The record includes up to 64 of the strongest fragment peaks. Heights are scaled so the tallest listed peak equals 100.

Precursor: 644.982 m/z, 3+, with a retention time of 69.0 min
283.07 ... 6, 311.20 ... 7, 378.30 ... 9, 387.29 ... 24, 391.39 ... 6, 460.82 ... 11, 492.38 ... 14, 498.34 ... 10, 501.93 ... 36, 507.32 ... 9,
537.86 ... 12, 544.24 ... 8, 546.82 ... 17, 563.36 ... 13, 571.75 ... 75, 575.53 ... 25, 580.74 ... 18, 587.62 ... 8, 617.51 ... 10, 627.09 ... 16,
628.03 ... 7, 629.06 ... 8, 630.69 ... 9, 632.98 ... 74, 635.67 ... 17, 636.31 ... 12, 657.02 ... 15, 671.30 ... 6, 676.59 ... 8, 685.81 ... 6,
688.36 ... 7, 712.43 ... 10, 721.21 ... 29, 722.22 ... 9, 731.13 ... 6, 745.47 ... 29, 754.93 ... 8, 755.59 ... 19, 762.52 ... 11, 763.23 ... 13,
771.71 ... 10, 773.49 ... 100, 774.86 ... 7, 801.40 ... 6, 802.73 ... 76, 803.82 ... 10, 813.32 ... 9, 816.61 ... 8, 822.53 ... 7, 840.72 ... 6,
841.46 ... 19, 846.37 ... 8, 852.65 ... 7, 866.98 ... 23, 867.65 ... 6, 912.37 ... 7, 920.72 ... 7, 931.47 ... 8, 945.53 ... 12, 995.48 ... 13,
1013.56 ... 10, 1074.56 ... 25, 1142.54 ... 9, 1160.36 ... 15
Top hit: YFDTGSAVATFPLATTDR, probability 99%
PTMs: none | Calculated mass: 1931.9265 Da | Intensity explained: 41% | Backbone bonds with an ion: 10 of 17 | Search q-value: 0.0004 | Protein: Single-stranded DNA-binding protein (ssb, Q8A7M7) | Organism: Bacteroides thetaiotaomicron | Observed mass: 1931.924 Da | Order taken from the database: Y1-F2, D3-S6, A7-V8, P12-L13, D17-R18
Interpreted peaks: 311.20 = b2+; 387.29 = y7++; 391.39 = y3+; 460.82 = y8++; 492.38 = y4+; 498.34 = b10-H2O++; 507.32 = b10++; 537.86 = y10-H2O++; 546.82 = y10++; 563.36 = y5+; 571.75 = b11-H2O++; 580.74 = b11++; 671.30 = b6+; 685.81 = b13++; 712.43 = b14-H2O++; 745.47 = y15-H2O++; 773.49 = y7+; 822.53 = b16++; 841.46 = b8+; 912.37 = b9+; 995.48 = b10-H2O+; 1013.56 = b10+; 1142.54 = b11-H2O+

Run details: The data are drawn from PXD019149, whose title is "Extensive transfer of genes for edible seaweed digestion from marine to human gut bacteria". Sample source (organism): Bacteroides thetaiotaomicron. The proteins underwent trypsin digestion. Mass spectrometer: LTQ Orbitrap Classic. Fragmentation method: CID. Expect fragment mass errors of up to 0.5 m/z.